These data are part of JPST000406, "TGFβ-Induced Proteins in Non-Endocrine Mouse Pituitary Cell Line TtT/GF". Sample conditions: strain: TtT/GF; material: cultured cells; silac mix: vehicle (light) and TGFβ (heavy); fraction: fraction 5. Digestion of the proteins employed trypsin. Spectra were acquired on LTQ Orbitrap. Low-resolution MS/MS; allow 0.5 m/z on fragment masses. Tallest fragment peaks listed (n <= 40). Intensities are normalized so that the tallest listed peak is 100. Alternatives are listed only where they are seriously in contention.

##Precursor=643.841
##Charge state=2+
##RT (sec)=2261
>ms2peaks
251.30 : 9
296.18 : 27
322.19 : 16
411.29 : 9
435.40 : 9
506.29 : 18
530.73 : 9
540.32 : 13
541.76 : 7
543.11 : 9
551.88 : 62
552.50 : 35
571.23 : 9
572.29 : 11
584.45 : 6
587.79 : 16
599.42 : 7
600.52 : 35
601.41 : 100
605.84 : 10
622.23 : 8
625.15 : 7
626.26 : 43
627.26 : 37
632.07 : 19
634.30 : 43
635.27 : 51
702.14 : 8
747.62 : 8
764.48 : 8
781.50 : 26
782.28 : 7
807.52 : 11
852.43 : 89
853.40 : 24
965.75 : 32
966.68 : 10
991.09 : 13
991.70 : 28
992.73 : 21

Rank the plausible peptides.
- IAHLAQIEDDR[Label:13C(6)], probability 99%

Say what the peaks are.
y_2 at 296.18; b_3 at 322.19; y_3 at 411.29; b_4 at 435.40; b_5 at 506.29; y_4 at 540.32; y_9^2+ at 551.88; b_6 at 634.30; precursor-H2O^2+ at 635.27; b_7 at 747.62; y_6-NH3 at 764.48; y_6 at 781.50; y_7 at 852.43; y_7 iso1 at 853.40; y_8 at 965.75; y_8 iso1 at 966.68; b_9 at 991.70; b_9 iso1 at 992.73